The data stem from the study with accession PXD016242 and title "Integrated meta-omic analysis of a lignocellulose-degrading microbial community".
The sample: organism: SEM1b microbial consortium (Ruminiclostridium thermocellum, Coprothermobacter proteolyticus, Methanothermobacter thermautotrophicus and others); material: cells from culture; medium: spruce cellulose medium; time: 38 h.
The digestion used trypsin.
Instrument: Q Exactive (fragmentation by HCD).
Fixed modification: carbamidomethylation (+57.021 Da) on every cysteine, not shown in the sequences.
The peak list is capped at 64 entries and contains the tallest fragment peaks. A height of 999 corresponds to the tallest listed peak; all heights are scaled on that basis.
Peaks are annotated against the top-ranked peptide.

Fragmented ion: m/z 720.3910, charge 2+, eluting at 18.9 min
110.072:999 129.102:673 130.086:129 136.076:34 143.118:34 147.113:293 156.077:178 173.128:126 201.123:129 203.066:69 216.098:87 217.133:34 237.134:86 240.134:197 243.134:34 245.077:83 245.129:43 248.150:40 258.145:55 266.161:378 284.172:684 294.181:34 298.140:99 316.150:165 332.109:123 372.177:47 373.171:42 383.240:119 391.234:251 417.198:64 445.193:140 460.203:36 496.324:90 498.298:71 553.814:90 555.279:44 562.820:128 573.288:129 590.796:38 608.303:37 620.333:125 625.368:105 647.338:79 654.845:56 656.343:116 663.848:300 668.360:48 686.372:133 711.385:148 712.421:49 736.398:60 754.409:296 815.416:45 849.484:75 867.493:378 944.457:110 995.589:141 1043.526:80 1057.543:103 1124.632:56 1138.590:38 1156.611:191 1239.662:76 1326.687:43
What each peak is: imm H = 110.07 | y1-H2O = 129.10 | y1-NH3 = 130.09 | y1 = 147.11 | a2 = 173.13 | b2 = 201.12 | int SD = 203.07 | int KE-H2O = 240.13 | int EL = 243.13 | int KE = 258.15 | b3-H2O = 298.14 | b3 = 316.15 | int ELE = 372.18 | int DKE = 373.17 | int SDKE = 460.20 | y9-H2O++ = 553.81 | b5-H2O = 555.28 | y9++ = 562.82 | b5 = 573.29 | b10++ = 590.80 | y10++ = 620.33 | y5 = 625.37 | b11++ = 647.34 | y11-H2O++ = 654.85 | y11++ = 663.85 | b6-H2O = 668.36 | b6 = 686.37 | p-H2O++ = 711.39 | y6-H2O = 736.40 | y6 = 754.41 | b7 = 815.42 | y7-H2O = 849.48 | y7 = 867.49 | b9 = 1043.53 | y9 = 1124.63 | y10 = 1239.66 | y11 = 1326.69
Assignment: LSDKELELDHIK, 60%; else LSDKEELLDHIK, 10%; else LSDEKELLDHIK, 5%; else something unlisted, 25%
Two adjacent residues could be the other way round.
Neutral mass: 1438.767 Da